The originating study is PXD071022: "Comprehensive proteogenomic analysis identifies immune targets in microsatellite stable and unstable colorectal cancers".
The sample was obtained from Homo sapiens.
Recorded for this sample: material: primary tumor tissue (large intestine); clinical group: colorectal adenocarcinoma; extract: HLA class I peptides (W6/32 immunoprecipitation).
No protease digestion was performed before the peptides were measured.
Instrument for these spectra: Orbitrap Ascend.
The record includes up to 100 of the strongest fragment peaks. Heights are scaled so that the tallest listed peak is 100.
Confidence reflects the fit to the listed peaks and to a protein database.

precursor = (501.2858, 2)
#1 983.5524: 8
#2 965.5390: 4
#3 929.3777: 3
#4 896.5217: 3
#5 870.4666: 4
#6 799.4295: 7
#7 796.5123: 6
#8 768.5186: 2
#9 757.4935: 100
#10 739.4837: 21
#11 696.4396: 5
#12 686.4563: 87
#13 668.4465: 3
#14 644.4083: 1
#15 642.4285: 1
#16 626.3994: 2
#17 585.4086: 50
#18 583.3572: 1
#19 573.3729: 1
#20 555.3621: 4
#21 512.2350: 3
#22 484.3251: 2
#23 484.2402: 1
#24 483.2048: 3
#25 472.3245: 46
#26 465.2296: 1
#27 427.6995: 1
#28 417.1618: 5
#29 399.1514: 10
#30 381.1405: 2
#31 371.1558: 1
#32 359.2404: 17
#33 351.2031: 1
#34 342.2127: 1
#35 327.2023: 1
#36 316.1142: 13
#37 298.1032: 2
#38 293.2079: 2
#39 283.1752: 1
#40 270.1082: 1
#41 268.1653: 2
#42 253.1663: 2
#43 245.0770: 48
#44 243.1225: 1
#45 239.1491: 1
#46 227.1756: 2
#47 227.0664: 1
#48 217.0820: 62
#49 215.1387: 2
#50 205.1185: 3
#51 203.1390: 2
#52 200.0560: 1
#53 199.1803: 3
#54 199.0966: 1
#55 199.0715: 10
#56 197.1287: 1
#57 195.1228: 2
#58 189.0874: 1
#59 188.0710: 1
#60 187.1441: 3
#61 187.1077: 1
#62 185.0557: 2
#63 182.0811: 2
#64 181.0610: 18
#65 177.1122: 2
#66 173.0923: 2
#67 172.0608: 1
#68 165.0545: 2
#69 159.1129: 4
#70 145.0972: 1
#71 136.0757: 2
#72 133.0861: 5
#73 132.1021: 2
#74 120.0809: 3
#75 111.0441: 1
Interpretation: DEATLLRAL
Conf.: 0.99
Elemental formula: C43H76N12O15
Mass error: +1.7 ppm
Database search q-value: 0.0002
Protein's organism: Homo sapiens
Order taken from the database: D1-E2
Annotation:
y1 +L: 132.1021
y2 +A: 203.1390
y3 +R: 359.2404
y4 +L: 472.3245
y5 +L: 585.4086
y5²⁺: 293.2079
y6 +T: 686.4563
y7 +A: 757.4935
b2 +DE: 245.0770
b3 +A: 316.1142
b4 +T: 417.1618
b7 +LLR: 799.4295
b8 +A: 870.4666
y3-NH3: 342.2127
y6-H2O: 668.4465
y7-H2O: 739.4837
b2-H2O: 227.0664
b3-H2O: 298.1032
b4-H2O: 399.1514
b5-H2O: 512.2350
a2: 217.0820
AT-CO internal: 145.0972
AT internal: 173.0923
TL-CO internal: 187.1441
TL-H2O internal: 197.1287
LL-CO internal: 199.1803
TL internal: 215.1387
LL internal: 227.1756
TLLR internal: 484.3251